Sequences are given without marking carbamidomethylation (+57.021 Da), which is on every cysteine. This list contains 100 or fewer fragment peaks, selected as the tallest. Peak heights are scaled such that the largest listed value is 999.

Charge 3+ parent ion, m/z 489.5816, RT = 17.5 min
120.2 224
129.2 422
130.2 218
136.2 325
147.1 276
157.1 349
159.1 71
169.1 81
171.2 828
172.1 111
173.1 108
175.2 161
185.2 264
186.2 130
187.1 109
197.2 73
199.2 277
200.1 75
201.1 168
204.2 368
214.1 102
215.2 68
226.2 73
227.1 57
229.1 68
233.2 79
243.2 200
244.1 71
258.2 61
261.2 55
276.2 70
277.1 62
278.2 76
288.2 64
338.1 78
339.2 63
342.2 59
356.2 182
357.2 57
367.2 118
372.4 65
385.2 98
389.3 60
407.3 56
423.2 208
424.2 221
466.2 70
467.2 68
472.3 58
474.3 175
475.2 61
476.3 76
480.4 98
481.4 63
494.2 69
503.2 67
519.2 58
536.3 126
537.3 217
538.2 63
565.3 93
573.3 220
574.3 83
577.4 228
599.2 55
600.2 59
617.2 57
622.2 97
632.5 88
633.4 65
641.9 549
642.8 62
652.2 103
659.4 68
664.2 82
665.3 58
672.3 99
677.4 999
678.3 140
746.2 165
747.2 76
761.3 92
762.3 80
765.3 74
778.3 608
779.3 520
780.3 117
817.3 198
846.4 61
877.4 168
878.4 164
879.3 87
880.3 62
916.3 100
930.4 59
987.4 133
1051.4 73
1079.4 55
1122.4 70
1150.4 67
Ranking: {"IAEVMRDDIGYGK": "99%"}
Modified residues: none | Molecular formula: C63H103N17O21S | Monoisotopic mass: 1465.7235 Da | Intensity explained: 32% | Protein match: Smrter, isoform G (Smr, M9PGZ8) | Protein's organism: Drosophila melanogaster | Residues whose order the peaks leave open: V4-D8
Annotated peaks: 677.4: y12++, 641.9: y11++, 129.2: y1-H2O, 204.2: y2, 157.1: a2, 136.2: Y immonium, 147.1: y1, 185.2: b2, 577.4: y10++, 424.2: y4, 537.3: y5, 367.2: y3, 385.2: a4 or y10+++, 632.5: b11++, 538.2: y5 13C, 930.4: b8, 407.3: y4-NH3

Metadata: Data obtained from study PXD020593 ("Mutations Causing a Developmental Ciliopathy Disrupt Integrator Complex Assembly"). Organisms in this study: Drosophila melanogaster and Homo sapiens. Peptides were produced with trypsin as the protease. Analysis was carried out on Orbitrap Fusion. MS2 resolution: low (0.5 m/z tolerance).